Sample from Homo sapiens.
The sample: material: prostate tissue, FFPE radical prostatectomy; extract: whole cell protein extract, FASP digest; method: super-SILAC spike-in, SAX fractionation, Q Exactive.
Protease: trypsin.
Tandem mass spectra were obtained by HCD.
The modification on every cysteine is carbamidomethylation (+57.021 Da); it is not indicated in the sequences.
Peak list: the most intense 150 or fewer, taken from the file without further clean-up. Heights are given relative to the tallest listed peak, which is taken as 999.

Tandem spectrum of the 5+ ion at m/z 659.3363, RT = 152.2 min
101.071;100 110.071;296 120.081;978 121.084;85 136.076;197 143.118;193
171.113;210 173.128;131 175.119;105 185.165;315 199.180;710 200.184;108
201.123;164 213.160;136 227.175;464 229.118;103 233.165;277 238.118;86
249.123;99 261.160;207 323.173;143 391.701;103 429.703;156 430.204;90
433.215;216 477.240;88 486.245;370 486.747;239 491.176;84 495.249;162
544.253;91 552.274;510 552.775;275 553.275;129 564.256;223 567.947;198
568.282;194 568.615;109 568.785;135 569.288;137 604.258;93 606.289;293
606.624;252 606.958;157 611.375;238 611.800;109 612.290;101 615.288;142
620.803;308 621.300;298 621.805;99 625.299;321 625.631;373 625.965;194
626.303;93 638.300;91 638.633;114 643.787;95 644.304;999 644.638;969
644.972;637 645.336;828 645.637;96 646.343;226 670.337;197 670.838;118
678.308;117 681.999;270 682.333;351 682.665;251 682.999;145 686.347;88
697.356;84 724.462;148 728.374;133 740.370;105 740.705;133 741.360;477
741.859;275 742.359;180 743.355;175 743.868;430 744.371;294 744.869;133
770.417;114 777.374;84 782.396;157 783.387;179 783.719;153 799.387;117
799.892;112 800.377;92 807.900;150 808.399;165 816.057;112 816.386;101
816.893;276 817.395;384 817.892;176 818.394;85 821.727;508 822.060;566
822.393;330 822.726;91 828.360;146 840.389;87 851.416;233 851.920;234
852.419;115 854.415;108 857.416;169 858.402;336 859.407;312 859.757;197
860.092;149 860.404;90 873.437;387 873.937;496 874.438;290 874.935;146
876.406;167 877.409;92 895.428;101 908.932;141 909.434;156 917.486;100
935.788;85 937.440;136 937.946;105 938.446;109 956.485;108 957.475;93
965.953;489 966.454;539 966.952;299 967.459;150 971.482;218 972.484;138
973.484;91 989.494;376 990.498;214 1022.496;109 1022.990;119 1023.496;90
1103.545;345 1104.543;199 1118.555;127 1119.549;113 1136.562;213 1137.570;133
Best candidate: QESYLGPTLFLLGGN(+0.98)SQFVHPSHHPEIMR (98%)
Elemental formula: C149H222N40O43S; Calculated monoisotopic mass: 3291.6135 Da; Precursor mass error: +9.6 ppm; Share of listed intensity explained: 65%; Backbone bonds with an ion: 17 of 28; Species: Homo sapiens; Residues whose order the peaks leave open: Q1-G6, P7-T8, P21-H23, P25-M28
Annotation: 101.071 (a1), 110.071 (imm. H), 120.081 (imm. F), 121.084 (imm. F iso1), 136.076 (imm. Y), 143.118 (int. LG-CO), 171.113 (int. LG), 175.119 (y1), 199.180 (int. LL-CO), 200.184 (int. LL-CO iso1), 227.175 (int. LL), 233.165 (int. LF-CO), 261.160 (int. LF), 323.173 (y5^2), 391.701 (y6^2), 491.176 (b4-NH3), 552.274 (y9^2), 552.775 (y9^2 iso1), 553.275 (y9^2 iso2), 567.947 (y14^3), 568.282 (y14^3 iso1), 568.615 (y14^3 iso2), 604.258 (b5-NH3), 606.289 (y15^3), 606.624 (y15^3 iso1), 606.958 (y15^3 iso2), 611.800 (y10-H2O^2), 612.290 (y10-NH3^2), 620.803 (y10^2), 621.300 (y10^2 iso1), 621.805 (y10^2 iso2), 625.299 (y16^3), 625.631 (y16^3 iso1), 625.965 (y16^3 iso2), 626.303 (y16^3 iso3), 644.304 (y17^3), 644.638 (y17^3 iso1), 644.972 (y17^3 iso2), 645.336 (y5), 646.343 (y5 iso1), 670.337 (y11^2), 670.838 (y11^2 iso1), 678.308 (b6), 681.999 (y18^3), 682.333 (y18^3 iso1), 682.665 (y18^3 iso2), 682.999 (y18^3 iso3), 743.868 (y12^2), 744.371 (y12^2 iso1), 744.869 (y12^2 iso2), 782.396 (y6), 799.387 (y13-NH3^2), 799.892 (y13-NH3^2 iso1), 807.900 (y13^2), 808.399 (y13^2 iso1), 851.416 (y14^2), 851.920 (y14^2 iso1), 852.419 (y14^2 iso2), 858.402 (b8-H2O), 859.407 (b8-H2O iso1), 860.404 (b8-H2O iso2), 876.406 (b8), 877.409 (b8 iso1), 908.932 (y15^2), 909.434 (y15^2 iso1), 937.440 (y16^2), 937.946 (y16^2 iso1), 938.446 (y16^2 iso2), 965.953 (y17^2), 966.454 (y17^2 iso1), 966.952 (y17^2 iso2), 967.459 (y17^2 iso3), 971.482 (b9-H2O), 972.484 (b9-H2O iso1), 973.484 (b9-H2O iso2), 989.494 (b9), 990.498 (b9 iso1), 1022.496 (y18^2), 1022.990 (y18^2 iso1), 1023.496 (y18^2 iso2), 1103.545 (y9), 1104.543 (y9 iso1), 1118.555 (b10-H2O), 1119.549 (b10-H2O iso1), 1136.562 (b10), 1137.570 (b10 iso1)